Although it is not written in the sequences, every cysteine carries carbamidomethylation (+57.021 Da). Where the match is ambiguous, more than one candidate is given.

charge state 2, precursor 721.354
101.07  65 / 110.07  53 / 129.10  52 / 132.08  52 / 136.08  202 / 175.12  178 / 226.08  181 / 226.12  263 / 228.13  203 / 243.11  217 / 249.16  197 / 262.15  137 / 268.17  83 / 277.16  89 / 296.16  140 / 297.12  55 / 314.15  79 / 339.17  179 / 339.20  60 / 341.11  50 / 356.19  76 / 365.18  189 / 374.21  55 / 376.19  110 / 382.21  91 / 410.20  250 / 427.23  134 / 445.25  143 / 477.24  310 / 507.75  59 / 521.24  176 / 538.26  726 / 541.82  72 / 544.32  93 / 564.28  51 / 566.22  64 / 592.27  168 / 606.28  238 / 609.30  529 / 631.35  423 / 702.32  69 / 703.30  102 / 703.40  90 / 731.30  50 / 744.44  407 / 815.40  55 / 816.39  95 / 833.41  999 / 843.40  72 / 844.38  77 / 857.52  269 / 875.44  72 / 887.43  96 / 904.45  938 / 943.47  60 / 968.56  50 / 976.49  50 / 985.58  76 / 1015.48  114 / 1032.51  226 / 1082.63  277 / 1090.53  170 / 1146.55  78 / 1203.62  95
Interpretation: [-17.0265]-QALNQAINETNSR
Confidence: firm, 99%
PTMs: cyclisation to pyroglutamate on the N-terminus; Elemental formula: C58H96N20O23; Calculated monoisotopic mass: 1440.6957 Da; Share of listed intensity explained: 61%; Bonds covered: 9 of 12; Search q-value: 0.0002; Protein: MSHA biogenesis protein MshL (VC_0402, Q9KUV9); Position in protein: 28-40; Species: Vibrio cholerae
Peak labels: Q immonium = 101.07, y1 = 175.12, internal-LN = 228.13, internal-NQ = 243.11, y2 = 262.15, a3 = 268.17, b3 = 296.16, internal-NQA = 314.15, internal-LNQ = 356.19, y3 = 376.19, a4 = 382.21, b4 = 410.20, internal-ALNQ = 427.23, y4 = 477.24, y9-18^2+ = 507.75, b5-17 = 521.24, b5 = 538.26, b6-17 = 592.27, y5 = 606.28, b6 = 609.30, y6-18 = 702.32, y6-17 = 703.30, y7-18 = 815.40, y7-17 = 816.39, y7 = 833.41, y8-17 = 887.43, y8 = 904.45, y9-17 = 1015.48, y9 = 1032.51, y10 = 1146.55
Probably co-isolated: ENDPQLLSVAAQR, charge 2, m/z 720.88; its peaks: y3 = 374.21, y4 = 445.25, y5 = 544.32, y6 = 631.35, y7 = 744.44, y8 = 857.52, y9 = 985.58, y10 = 1082.63

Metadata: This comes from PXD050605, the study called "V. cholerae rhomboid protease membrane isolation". Source organism: Vibrio cholerae O1 biovar El Tor str. N16961. Sample details: strain: N16961; material: membrane fraction; fraction: gel band 10. The sample was digested using trypsin. Spectra from Orbitrap Fusion Lumos.